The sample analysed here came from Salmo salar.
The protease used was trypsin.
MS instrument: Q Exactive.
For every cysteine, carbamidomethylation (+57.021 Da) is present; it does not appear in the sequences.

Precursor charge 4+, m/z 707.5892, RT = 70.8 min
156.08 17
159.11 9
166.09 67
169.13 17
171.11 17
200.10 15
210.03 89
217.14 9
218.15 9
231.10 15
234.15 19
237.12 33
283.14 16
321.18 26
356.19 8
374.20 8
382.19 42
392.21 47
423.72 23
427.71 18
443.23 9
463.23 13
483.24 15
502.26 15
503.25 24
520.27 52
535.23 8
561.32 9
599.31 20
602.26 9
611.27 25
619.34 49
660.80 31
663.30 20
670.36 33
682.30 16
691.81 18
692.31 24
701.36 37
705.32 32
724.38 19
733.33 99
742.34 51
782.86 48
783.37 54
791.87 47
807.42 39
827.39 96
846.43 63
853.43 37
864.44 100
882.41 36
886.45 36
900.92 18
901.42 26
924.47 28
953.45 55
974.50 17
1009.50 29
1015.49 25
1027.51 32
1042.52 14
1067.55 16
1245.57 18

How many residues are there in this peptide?
It has 26 residues.

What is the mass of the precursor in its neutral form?
Take the m/z, subtract 1.00728, multiply what remains by 4, and you get 2826.328 Da.

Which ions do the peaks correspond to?
y2 +SK at 234.15, y3 +S at 321.18, y4 +A at 392.21, y5 +Q at 520.27, y6 +V at 619.34, y8 +TS at 807.42, y9 +G at 864.44, y10 +Y at 1027.51, b3 +IMH at 382.19, b4 +T at 483.24, b11++ at 663.30, b12++ +G at 691.81, b13++ +T at 742.34, b14++ +V at 791.87, b15++ +A at 827.39, b16++ +F at 900.92, y4-H2O at 374.20, y5-H2O at 502.26, y5-NH3 at 503.25, y9-H2O at 846.43, y9-H2O++ at 423.72, y10-H2O at 1009.50, b13-H2O++ at 733.33, b14-H2O++ at 782.86, b23-NH3++ at 1245.57, a2 at 217.14, internal VA at 171.11, internal QA at 200.10, internal TE at 231.10, b12++ M+1 at 692.31, b14-H2O++ M+1 at 783.37, b16++ M+1 at 901.42

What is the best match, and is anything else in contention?
IMHTEFSVDHQGTVAFYGTSVQASSK, 99%